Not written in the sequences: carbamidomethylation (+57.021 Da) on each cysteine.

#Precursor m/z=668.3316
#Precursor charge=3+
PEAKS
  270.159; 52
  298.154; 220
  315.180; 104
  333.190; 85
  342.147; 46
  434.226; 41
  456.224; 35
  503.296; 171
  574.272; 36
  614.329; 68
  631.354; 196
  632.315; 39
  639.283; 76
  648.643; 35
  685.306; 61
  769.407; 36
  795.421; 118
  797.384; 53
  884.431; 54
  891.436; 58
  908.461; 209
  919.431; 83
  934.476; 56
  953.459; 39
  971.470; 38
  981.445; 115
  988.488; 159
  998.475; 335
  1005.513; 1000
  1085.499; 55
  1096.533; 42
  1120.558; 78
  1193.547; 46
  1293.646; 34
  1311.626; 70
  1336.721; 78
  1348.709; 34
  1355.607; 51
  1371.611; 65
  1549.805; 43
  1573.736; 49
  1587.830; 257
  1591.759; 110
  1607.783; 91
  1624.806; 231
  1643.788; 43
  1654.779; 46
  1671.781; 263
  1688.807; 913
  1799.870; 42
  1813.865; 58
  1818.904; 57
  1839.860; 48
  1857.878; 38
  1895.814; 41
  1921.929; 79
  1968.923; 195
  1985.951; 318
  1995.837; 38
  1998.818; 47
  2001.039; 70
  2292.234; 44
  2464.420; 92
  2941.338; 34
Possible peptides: {"WKPPM(+15.99)IDNPNYQGIWK": "95%"}
Molecular formula: C94H135N23O24S
Precursor error: -2.1 ppm
Explained intensity: 62%
Bond coverage: 9 of 15
Protein match: Calnexin (Canx, P35564)
Organism: Mus musculus
Observed mass: 2001.973 Da
Order not shown by the fragments: W1-K2, P4-I6, N10-Y11, G13-I14, W15-K16
Peak labels: 298.154 [b2-NH3]; 315.180 [b2]; 333.190 [y2]; 342.147 [internal PPM(+15.99)]; 503.296 [y4]; 614.329 [y5-NH3]; 631.354 [y5]; 769.407 [b6]; 884.431 [b7]; 891.436 [y7-NH3]; 908.461 [y7]; 934.476 [b8-CH4SO]; 981.445 [b8-NH3]; 988.488 [y8-NH3]; 998.475 [b8]; 1005.513 [y8]; 1355.607 [b11-NH3]; 1573.736 [y13-H2O]; 1591.759 [y13]; 1624.806 [y14-CH4SO]; 1671.781 [y14-NH3]; 1688.807 [y14]; 1799.870 [y15-NH3]; 1839.860 [b15-NH3]

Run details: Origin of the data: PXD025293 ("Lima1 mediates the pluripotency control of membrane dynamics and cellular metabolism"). Species sampled: Mus musculus. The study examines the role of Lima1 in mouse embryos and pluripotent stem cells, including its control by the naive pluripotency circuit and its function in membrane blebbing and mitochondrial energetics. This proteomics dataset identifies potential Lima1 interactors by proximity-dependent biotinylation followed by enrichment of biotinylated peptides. The protease here was trypsin. Recorded on timsTOF Pro. Peaks come from MaxQuant's processed lists, in which most multiply charged fragments are given as 1+.